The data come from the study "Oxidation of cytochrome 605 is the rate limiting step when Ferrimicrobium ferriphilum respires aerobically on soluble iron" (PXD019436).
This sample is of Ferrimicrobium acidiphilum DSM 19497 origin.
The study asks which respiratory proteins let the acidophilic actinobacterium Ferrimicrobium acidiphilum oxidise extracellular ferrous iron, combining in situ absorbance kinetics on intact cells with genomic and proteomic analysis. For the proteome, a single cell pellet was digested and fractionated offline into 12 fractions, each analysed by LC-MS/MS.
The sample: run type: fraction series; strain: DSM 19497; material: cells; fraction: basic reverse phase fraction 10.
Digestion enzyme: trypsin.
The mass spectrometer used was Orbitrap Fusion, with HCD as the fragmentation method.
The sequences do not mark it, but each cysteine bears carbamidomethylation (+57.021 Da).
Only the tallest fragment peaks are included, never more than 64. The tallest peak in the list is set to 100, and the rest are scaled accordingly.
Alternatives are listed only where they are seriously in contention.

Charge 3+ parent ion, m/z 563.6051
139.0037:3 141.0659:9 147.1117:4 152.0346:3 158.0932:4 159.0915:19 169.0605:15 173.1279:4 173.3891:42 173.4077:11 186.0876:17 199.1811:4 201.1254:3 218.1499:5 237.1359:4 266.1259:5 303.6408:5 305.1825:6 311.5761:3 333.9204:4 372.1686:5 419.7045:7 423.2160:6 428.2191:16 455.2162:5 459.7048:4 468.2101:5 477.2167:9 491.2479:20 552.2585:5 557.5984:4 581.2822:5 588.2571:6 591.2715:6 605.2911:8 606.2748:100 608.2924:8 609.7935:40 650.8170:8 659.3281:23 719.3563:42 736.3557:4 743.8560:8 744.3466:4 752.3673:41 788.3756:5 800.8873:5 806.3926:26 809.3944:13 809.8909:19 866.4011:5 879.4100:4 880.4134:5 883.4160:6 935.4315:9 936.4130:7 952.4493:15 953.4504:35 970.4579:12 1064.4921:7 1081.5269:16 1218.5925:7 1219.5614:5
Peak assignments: [(147.1117, "y1"), (158.0932, "a2"), (159.0915, "immonium W"), (169.0605, "b2-NH3"), (186.0876, "b2"), (201.1254, "y2-NH3"), (218.1499, "y2"), (237.1359, "VH internal"), (266.1259, "HQ internal"), (303.6408, "y6++"), (305.1825, "y3"), (372.1686, "b3"), (423.2160, "WVH internal"), (477.2167, "b8-NH3++"), (491.2479, "y5"), (557.5984, "precursor-H2O+++"), (588.2571, "y6-H2O"), (591.2715, "b5-NH3"), (606.2748, "y6"), (608.2924, "b5"), (609.7935, "y11++"), (650.8170, "y12-NH3++"), (659.3281, "y12++"), (719.3563, "y7"), (736.3557, "b6"), (743.8560, "y13-NH3++"), (752.3673, "y13++"), (788.3756, "y8-H2O"), (806.3926, "y8"), (809.3944, "y14++"), (809.8909, "y14++ isotope"), (866.4011, "b7-NH3"), (883.4160, "b7"), (952.4493, "b8-H2O"), (953.4504, "y9"), (970.4579, "b8"), (1064.4921, "y10-NH3"), (1081.5269, "y10"), (1218.5925, "y11")]
Best hit: ANWVHQFSIN(+0.98)GESAK
Confidence: 99%
Close rivals: n/a
Theoretical neutral mass: 1687.7954 Da
Precursor mass error: -1.2 ppm
Backbone bonds with an ion: 13 of 14
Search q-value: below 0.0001
Protein: Hyaluronan synthase (hyaD2, A0A0D8FWF3)
Organism: Ferrimicrobium acidiphilum